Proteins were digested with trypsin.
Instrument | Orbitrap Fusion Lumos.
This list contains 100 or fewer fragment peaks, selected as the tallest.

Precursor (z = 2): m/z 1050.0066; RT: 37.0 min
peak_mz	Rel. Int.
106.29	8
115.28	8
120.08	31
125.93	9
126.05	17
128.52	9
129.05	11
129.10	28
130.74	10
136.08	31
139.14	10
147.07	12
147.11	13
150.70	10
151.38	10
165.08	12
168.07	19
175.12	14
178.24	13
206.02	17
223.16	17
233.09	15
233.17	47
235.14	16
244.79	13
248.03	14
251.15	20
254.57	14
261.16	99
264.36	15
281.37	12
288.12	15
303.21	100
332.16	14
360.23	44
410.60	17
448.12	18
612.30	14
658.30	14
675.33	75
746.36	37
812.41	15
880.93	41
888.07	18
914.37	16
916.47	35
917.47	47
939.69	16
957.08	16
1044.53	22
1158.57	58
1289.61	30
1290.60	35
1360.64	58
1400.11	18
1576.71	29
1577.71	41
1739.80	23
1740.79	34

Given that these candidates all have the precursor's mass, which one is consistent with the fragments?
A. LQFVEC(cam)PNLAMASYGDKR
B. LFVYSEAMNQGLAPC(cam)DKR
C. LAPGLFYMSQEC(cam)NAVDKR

The answer is B.

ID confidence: 0.99
Peaks accounted for: 175.12 y1; 303.21 y2; 675.33 y5; 746.36 y6; 916.47 y8; 1044.53 y9; 1158.57 y10; 1289.61 y11; 1360.64 y12; 1739.80 y15; 261.16 b2; 360.23 b3; 658.30 y5-NH3; 233.17 a2; 288.12 internal-SEA; 120.08 imm(F); 136.08 imm(Y); 1740.79 y15+i